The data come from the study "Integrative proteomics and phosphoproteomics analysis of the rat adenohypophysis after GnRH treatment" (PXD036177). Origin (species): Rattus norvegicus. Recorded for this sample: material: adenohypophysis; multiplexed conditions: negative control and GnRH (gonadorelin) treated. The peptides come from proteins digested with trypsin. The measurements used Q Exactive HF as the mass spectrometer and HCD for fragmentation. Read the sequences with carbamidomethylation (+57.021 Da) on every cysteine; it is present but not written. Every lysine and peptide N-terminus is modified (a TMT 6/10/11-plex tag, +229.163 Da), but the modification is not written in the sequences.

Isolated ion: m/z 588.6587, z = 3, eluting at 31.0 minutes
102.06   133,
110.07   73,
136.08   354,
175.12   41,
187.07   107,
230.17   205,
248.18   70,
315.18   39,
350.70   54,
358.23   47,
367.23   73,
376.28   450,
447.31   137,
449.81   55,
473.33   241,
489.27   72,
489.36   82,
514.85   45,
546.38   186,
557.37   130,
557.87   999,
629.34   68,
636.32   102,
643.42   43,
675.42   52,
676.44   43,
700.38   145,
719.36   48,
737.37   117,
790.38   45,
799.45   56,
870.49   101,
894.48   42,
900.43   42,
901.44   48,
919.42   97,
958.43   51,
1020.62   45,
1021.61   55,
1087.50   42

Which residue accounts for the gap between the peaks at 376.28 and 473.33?
The gap is 97.05, which matches proline (P), residue mass 97.05.

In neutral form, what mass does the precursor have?
The m/z less the proton mass (1.00728), all multiplied by 3, is 1762.954 Da.

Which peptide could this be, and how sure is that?
GDVQAVAYEEPK
Certainty: confident

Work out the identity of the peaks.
{"102.06": "immonium E", "136.08": "immonium Y", "230.17": "cleaved tag", "376.28": "y(1)", "473.33": "y(2)", "629.34": "b(4)", "700.38": "b(5)", "799.45": "b(6)", "870.49": "b(7)", "894.48": "y(5)"}
Apparently also in the isolation window: QYDTYGEEGLK (3+), giving y(3) 546.38, b(3) 636.32, y(4) 675.42, b(4) 737.37, b(5) 900.43